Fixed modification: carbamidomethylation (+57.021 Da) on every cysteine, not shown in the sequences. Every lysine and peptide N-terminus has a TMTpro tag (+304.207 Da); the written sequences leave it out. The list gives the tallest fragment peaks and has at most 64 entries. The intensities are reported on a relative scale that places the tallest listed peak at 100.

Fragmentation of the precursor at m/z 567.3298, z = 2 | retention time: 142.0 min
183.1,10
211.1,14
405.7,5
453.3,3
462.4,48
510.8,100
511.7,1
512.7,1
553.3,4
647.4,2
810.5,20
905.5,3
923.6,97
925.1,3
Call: FGDIAPLP
Assignment confidence: 0.45
Measured neutral mass: 1132.645 Da
Assigned peaks:
183.1,10 [none]
211.1,14 [y2-H2O]
405.7,5 [none]
453.3,3 [none]
462.4,48 [none]
510.8,100 [none]
511.7,1 [none]
512.7,1 [none]
553.3,4 [none]
647.4,2 [none]
810.5,20 [none]
905.5,3 [b6]
923.6,97 [none]
925.1,3 [none]

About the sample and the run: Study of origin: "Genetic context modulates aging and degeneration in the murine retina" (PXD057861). Sample: Mus musculus. Sample details: material: retina; mixed conditions: nine mouse strains at 4, 12 and 18 months, both sexes, plus pooled carrier channel. Protein digestion was performed with trypsin. Fragmentation by CID; spectra measured on Orbitrap Eclipse. Expect fragment mass errors of up to 0.5 m/z.